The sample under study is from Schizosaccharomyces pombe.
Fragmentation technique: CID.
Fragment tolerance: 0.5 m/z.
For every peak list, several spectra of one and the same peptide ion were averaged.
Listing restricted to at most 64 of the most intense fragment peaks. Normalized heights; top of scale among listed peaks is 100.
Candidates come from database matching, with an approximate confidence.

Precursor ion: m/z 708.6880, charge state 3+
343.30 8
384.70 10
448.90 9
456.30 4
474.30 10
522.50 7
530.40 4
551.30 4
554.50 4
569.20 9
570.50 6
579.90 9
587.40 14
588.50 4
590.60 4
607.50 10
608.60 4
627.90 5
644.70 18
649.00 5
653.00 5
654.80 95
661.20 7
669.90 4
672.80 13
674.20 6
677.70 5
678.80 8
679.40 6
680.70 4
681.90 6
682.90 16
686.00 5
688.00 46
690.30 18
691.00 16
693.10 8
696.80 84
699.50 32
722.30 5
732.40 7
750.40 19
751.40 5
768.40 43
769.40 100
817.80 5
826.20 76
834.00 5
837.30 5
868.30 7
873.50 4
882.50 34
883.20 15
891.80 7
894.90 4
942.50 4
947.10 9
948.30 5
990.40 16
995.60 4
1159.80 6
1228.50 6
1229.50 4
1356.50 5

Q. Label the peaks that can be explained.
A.
| m/z | ion |
|---|---|
| 343.30 | y3 |
| 768.40 | y7 |
| 384.70 | y7++ |
| 448.90 | y8++ |
| 522.50 | y9++ |
| 579.90 | y10++ |
| 644.70 | y11++ |
| 688.00 | y12++ |
| 769.40 | y13++ |
| 826.20 | y14++ |
| 882.50 | y15++ |
| 947.10 | y16++ |
| 990.40 | y17++ |
| 474.30 | b5 |
| 587.40 | b6 |
| 750.40 | b7 |
| 1228.50 | b11 |
| 834.00 | b15++ |
| 456.30 | b5-H2O |
| 732.40 | b7-H2O |
| 669.90 | b12-H2O++ |
| 678.80 | b12++ or y12-H2O++ |
| 588.50 | b6 iso1 |
| 751.40 | b7 iso1 |
| 1229.50 | b11 iso1 |

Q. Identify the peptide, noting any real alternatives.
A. GSSELLYSEDFKPNVDPVK (prob. 99%)

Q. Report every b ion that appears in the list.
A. b5, b6, b7, b11 and b15.

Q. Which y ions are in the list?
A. y3, y7, y8, y9, y10, y11, y12, y13, y14, y15, y16 and y17.

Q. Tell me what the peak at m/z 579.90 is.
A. m/z 579.90: y10++, the last 10 residues (DFKPNVDPVK), charge 2+.